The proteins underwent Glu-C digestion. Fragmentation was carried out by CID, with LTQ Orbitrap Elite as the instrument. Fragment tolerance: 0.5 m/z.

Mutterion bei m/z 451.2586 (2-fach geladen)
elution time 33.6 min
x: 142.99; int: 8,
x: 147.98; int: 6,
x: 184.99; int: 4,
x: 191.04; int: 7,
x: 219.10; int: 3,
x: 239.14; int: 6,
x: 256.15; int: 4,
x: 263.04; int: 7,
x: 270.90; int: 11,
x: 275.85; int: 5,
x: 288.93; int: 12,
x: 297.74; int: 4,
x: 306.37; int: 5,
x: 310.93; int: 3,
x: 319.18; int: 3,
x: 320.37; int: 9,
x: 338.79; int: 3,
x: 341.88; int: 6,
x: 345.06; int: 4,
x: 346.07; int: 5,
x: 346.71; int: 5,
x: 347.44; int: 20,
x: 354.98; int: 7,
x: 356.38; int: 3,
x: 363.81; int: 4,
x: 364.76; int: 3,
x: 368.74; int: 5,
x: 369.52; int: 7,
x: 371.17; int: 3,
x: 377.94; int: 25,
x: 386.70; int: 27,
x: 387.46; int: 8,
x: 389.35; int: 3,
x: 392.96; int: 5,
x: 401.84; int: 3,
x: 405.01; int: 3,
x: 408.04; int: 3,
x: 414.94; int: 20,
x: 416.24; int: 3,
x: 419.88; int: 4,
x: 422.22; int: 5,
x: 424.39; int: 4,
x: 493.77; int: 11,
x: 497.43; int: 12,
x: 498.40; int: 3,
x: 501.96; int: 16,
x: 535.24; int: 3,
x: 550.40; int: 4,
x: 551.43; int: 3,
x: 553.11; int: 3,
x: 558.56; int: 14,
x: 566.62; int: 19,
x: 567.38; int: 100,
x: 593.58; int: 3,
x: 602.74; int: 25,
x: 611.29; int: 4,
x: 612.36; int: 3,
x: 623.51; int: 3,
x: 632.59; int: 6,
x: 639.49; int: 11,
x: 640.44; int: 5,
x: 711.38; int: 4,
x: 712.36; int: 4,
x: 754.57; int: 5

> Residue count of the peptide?
8 residues in total.

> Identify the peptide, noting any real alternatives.
VRLKAADE
Estimated confidence: high, 99%

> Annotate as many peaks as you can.
- 147.98: y1
- 239.14: b2-NH3
- 256.15: b2
- 263.04: y2
- 320.37: b6^2+
- 377.94: b7^2+
- 497.43: b4
- 498.40: b4 iso1
- 550.40: b5-H2O
- 639.49: b6
- 640.44: b6 iso1
- 754.57: b7

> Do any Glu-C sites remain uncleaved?
The peptide contains none.